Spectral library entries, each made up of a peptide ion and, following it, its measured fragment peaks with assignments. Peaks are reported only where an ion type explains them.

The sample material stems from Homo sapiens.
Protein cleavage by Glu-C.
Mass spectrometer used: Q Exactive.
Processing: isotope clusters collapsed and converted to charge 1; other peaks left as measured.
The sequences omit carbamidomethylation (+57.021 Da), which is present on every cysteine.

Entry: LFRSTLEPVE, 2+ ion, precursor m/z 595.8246
1) 84.04|224 = E-18 immonium
2) 86.10|415 = L/I immonium
3) 102.06|322 = E immonium
4) 120.08|76 = F immonium
5) 130.05|195 = y1-18
6) 148.06|595 = y1
7) 169.13|456 = internal PV-28
8) 197.13|379 = internal PV
9) 227.10|147 = internal EP
10) 247.13|124 = y2
11) 344.18|348 = y3
12) 417.26|43 = b3
13) 605.34|85 = b5
14) 690.43|147 = a6
15) 718.42|212 = b6
16) 819.47|221 = a7
17) 847.47|999 = b7
18) 944.52|174 = b8
19) 1015.59|110 = a9
20) 1043.59|64 = b9
How sure: near certain

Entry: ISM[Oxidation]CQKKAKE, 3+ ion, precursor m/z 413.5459
1) 86.10|999 = L/I immonium
2) 102.06|61 = E immonium
3) 130.05|34 = y1-18
4) 133.04|34 = C(cam) immonium
5) 148.06|89 = y1
6) 173.13|53 = a2
7) 276.16|94 = y2
8) 347.19|37 = y3
9) 475.29|40 = y4
10) 891.47|182 = y7
11) 974.51|64 = y8-64
12) 1038.51|79 = y8
13) 1061.54|440 = y9-64
14) 1107.53|40 = y9-18
15) 1125.54|502 = y9
How sure: near certain